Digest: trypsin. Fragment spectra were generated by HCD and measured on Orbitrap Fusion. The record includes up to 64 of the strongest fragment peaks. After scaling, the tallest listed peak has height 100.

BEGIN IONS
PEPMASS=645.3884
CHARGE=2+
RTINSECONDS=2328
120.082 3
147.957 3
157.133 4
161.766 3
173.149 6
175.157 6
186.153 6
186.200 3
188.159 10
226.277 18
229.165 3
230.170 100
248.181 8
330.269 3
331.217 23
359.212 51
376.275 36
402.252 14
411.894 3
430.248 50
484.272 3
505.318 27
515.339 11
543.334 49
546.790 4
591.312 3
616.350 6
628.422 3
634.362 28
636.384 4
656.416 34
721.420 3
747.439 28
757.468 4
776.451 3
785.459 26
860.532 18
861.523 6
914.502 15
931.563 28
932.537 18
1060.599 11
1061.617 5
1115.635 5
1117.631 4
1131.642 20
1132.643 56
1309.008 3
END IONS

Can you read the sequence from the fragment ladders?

Neutral precursor mass: 1288.762 Da, from m/z 645.3884 at charge 2+.

y ladder (C-terminus first), start = water + proton (19.018):
y1 376.275: +357.257 = K(+229.16)
y2 505.318: +129.043 = E
y3 634.362: +129.044 = E
y4 747.439: +113.077 = L/I
y5 860.532: +113.093 = L/I
y6 931.563: +71.031 = A
How far from the last y ion to MH+? 358.21 = E with the terminal +229.16

Starting from a proton (1.007), the b series reads from the N-terminus:
b1 359.212: +358.205 = E with the terminal +229.16
b2 430.248: +71.036 = A
b3 543.334: +113.086 = L/I
b4 656.416: +113.082 = L/I
b5 785.459: +129.043 = E
b6 914.502: +129.043 = E
Difference between MH+ less water and the last b ion: 357.26 = K(+229.16)

[+229.1629]-EALLEEK[+229.1629], calculated mass 1288.764 Da, is the peptide that was matched. Telling L from I takes more than these masses.

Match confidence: 99%
Interpreted peaks:
intact tag: 230.170
b1: 359.212
b2: 430.248
b3: 543.334
y1: 376.275
b4: 656.416
y6: 931.563
y4: 747.439
y3: 634.362
y2: 505.318
b5: 785.459
a1: 331.217
y5: 860.532
b6: 914.502
a2: 402.252
a3: 515.339
y3-H2O: 616.350
a5: 757.468
precursor-H2O 2+: 636.384
a4: 628.422